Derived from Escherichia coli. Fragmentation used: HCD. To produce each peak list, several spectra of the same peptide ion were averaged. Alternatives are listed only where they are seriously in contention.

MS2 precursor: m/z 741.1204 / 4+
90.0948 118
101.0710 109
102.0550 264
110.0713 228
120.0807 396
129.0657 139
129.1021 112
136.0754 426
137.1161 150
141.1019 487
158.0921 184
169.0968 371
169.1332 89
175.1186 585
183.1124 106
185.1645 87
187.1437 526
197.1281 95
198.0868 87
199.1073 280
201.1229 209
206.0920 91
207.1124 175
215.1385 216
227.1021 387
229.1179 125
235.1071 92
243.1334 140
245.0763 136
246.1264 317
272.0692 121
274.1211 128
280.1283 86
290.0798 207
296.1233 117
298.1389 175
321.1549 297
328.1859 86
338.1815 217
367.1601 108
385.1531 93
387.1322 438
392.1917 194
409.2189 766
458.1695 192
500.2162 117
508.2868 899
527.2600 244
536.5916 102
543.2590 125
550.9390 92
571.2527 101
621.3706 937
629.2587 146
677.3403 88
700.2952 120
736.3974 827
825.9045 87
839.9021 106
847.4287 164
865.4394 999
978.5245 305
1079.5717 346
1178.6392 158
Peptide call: APEC[Carbamidomethyl]IEFANKHNM[Carbamidomethyl]ALVTIEDLVAYR [about even]; APEC[Carbamidomethyl]IEFANK[Carbamidomethyl]HNMALVTIEDLVAYR [less likely]; APEC[Carbamidomethyl]IEFANKH[Carbamidomethyl]NMALVTIEDLVAYR [less likely]
The site of the modification is ambiguous.
Protein match: 3,4-dihydroxy-2-butanone 4-phosphate synthase (ribB, P0A7J0)
Fragment ions (top candidate):
mz,ion
102.0550,E immonium
110.0713,H immonium
120.0807,F immonium
136.0754,Y immonium
141.1019,a(2)
158.0921,y(1)-NH3
169.0968,b(2)
175.1186,y(1)
183.1124,int. VT-H2O
187.1437,int. TI-CO
197.1281,int. TI-H2O
199.1073,int. PE-CO
201.1229,int. VT
207.1124,int. AY-CO
215.1385,int. TI
227.1021,int. PE
229.1179,int. DL
235.1071,int. AY
243.1334,int. IE
245.0763,int. ED
246.1264,int. C[Carbamidomethyl]I-CO
272.0692,int. EC[Carbamidomethyl]-H2O
274.1211,int. C[Carbamidomethyl]I
280.1283,b(3)-H2O
290.0798,int. EC[Carbamidomethyl]
298.1389,b(3)
321.1549,y(2)-NH3
328.1859,int. DLV
338.1815,y(2)
387.1322,int. PEC[Carbamidomethyl]
392.1917,y(3)-NH3
409.2189,y(3)
458.1695,b(4)
500.2162,int. PEC[Carbamidomethyl]I
508.2868,y(4)
543.2590,a(5)
571.2527,b(5)
621.3706,y(5)
629.2587,int. PEC[Carbamidomethyl]IE
700.2952,b(6)
736.3974,y(6)
847.4287,y(7)-H2O
865.4394,y(7)
978.5245,y(8)
1079.5717,y(9)
1178.6392,y(10)